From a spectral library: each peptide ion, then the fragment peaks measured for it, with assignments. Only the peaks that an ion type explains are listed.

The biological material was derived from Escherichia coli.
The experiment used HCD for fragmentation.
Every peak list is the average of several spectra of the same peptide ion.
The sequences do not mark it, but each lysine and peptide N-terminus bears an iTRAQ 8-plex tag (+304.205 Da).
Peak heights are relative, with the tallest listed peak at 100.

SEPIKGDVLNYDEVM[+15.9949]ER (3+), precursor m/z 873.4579
(175.120, 95)(y1) (286.153, 18)(y2-H2O) (305.211, 93)(whole tag) (392.245, 51)(b1) (486.270, 20)(y4-CH4SO)
(493.293, 28)(a2) (503.279, 19)(b2-H2O) (521.287, 99)(b2) (582.366, 18)(b5^2+) (615.313, 50)(y5-CH4SO)
(668.394, 71)(b7^2+) (679.310, 20)(y5) (717.923, 25)(b8^2+) (730.341, 19)(y6-CH4SO) (731.430, 27)(b4)
(852.131, 100)(precursor-CH4SO^3+) (893.395, 21)(y7-CH4SO) (970.533, 20)(b12^2+) (1007.444, 27)(y8-CH4SO) (1120.518, 21)(y9-CH4SO)
(1219.608, 34)(y10-CH4SO) (1391.654, 33)(y12-CH4SO)
Probability correct: 0.99

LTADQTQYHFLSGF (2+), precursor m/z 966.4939
(101.072, 7)(imm(Q)) (110.073, 100)(imm(H)) (136.077, 22)(imm(Y)) (166.088, 6)(y1) (230.115, 3)(internal QT)
(257.143, 9)(internal HF-CO) (273.137, 7)(internal YH-CO) (285.137, 10)(internal HF) (301.131, 7)(internal YH) (305.212, 12)(whole tag)
(310.144, 3)(y3) (390.302, 4)(a1) (418.297, 27)(b1) (448.202, 4)(internal YHF) (519.345, 5)(b2)
(590.382, 6)(b3) (681.855, 17)(b9^2+) (705.417, 13)(b4) (707.355, 5)(y6) (755.390, 7)(b10^2+)
(811.928, 2)(b11^2+) (833.473, 8)(b5) (916.501, 3)(b6-H2O) (934.513, 6)(b6) (1044.564, 2)(b7-H2O)
(1062.580, 19)(b7) (1197.636, 5)(a8) (1225.644, 23)(b8)
Probability correct: 0.99

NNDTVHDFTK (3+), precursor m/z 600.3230
(110.072, 100)(imm(H)) (209.141, 3)(internal VH-CO) (237.136, 2)(internal VH) (253.094, 17)(internal HD) (305.211, 10)(whole tag)
(419.255, 8)(b1) (451.318, 13)(y1) (476.265, 8)(y5^2+) (493.254, 3)(b6^2+) (533.300, 5)(b2)
(550.769, 10)(b7^2+) (552.367, 9)(y2) (648.326, 17)(b3) (699.436, 9)(y3) (721.378, 2)(a4)
(731.364, 7)(b4-H2O) (749.374, 16)(b4) (814.464, 10)(y4) (820.447, 6)(a5) (830.429, 3)(b5-H2O)
(848.442, 13)(b5) (951.525, 3)(y5)
Probability correct: 0.99

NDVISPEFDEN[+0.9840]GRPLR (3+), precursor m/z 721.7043
(102.056, 10)(imm(E)) (175.120, 64)(y1) (299.695, 100)(y5^2+) (305.211, 30)(whole tag) (357.210, 21)(y6^2+)
(385.259, 26)(y3) (419.253, 17)(b1) (421.731, 27)(y7^2+) (534.283, 65)(b2) (581.355, 15)(y5-NH3)
(598.385, 20)(y5) (633.351, 37)(b3) (713.407, 8)(y6) (746.436, 17)(b4) (815.452, 12)(b5-H2O)
(833.478, 11)(b5)
Probability correct: 0.99